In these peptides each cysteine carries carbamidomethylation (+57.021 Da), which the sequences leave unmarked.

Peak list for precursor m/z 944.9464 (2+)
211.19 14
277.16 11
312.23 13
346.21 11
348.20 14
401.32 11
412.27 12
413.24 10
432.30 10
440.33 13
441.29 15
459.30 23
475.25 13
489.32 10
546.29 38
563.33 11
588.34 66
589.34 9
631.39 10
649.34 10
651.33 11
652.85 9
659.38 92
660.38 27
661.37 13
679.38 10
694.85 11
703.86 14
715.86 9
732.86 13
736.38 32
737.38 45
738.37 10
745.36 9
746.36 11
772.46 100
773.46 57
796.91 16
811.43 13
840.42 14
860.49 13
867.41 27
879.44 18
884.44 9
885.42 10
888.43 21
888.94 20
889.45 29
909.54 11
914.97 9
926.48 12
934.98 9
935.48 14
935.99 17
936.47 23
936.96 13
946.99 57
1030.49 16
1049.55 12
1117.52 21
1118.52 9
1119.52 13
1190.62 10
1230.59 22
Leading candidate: LPTFEAISYMSCSNLR
Certainty: almost certain, 99%
Could also be: none close
Formula: C82H129N21O26S2 | Monoisotopic mass: 1887.8859 Da | Precursor mass error: -4.1 ppm | Backbone bonds with an ion: 12 of 15 | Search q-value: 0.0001 | Protein match: Protein MON2 (MON2, P48563) | Organism: Saccharomyces cerevisiae | Precursor neutral mass: 1887.878 Da
Fragment annotation: y_4 = 489.32; y_5 = 649.34; y_6 = 736.38; y_7 = 867.41; y_8 = 1030.49; y_9 = 1117.52; y_10 = 1230.59; y_11 2+ = 651.33; y_12 2+ = 715.86; y_15 2+ = 888.43; b_2 = 211.19; b_3 = 312.23; b_4 = 459.30; b_5 = 588.34; b_6 = 659.38; b_7 = 772.46; b_4-H2O = 441.29; a_6 = 631.39; prec-H2O 2+ = 935.99; b_5 M+1 = 589.34; b_6 M+1 = 660.38; b_7 M+1 = 773.46; y_9 M+1 = 1118.52

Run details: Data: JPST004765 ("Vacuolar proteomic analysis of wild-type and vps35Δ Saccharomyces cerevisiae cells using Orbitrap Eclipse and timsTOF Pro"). Taxon: Saccharomyces cerevisiae. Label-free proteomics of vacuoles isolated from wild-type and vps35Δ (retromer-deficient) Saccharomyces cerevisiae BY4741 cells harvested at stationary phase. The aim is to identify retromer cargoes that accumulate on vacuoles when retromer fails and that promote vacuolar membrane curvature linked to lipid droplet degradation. The protease used was trypsin. Fragment masses are of low resolution, good to about 0.5 m/z.